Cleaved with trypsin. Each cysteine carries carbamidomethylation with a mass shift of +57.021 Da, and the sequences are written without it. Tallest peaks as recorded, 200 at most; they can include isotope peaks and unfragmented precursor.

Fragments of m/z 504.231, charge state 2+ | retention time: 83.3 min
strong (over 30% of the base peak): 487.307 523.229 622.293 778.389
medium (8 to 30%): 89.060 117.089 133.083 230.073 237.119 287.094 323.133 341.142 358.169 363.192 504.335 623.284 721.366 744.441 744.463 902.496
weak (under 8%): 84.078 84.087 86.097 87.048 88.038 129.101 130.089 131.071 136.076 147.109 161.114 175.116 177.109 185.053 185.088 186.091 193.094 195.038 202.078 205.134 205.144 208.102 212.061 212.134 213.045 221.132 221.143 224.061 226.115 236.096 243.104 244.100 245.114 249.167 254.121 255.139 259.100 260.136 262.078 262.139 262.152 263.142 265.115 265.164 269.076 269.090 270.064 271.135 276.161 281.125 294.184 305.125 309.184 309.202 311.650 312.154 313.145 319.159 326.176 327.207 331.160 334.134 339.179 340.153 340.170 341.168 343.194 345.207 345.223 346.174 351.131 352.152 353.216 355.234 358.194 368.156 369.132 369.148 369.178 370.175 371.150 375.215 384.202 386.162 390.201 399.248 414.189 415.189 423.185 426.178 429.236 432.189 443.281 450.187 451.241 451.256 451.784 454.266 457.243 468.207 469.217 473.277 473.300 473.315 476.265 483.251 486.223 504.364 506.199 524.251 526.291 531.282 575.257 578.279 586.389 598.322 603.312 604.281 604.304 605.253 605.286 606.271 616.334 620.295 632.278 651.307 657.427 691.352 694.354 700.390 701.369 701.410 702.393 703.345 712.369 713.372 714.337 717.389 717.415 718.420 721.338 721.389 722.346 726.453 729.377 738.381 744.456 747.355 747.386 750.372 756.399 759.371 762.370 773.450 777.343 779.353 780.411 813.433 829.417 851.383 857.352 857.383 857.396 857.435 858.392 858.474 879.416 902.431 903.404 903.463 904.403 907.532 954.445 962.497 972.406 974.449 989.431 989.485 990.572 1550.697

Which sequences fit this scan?
DNGVVCTSR - 99%

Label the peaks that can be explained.
y1	175.116
y2	262.152
y3	363.192
y4	523.229
y5	622.293
y5++	311.650
y6	721.366
y7	778.389
b2	230.073
b3	287.094
b4	386.162
y3-NH3	346.174
y4-NH3	506.199
y5-H2O	604.281
y6-H2O	703.345
b2-NH3	213.045
b3-H2O	269.090
b4-H2O	368.156
b4-NH3	369.132
b5-NH3	468.207
a1	88.038
a2	202.078
a3	259.100
a4	358.169
NGV internal	271.135
y5++ isotope	312.154

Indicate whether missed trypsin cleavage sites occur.
There are none.

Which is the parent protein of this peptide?
Quinolinate synthase (AA977_07105, A0A1A9HEI4, Helicobacter pylori), residues 131 to 139; number of other genes with the same peptide: 2.

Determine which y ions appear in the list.
y1, y2, y3, y4, y5, y6 and y7.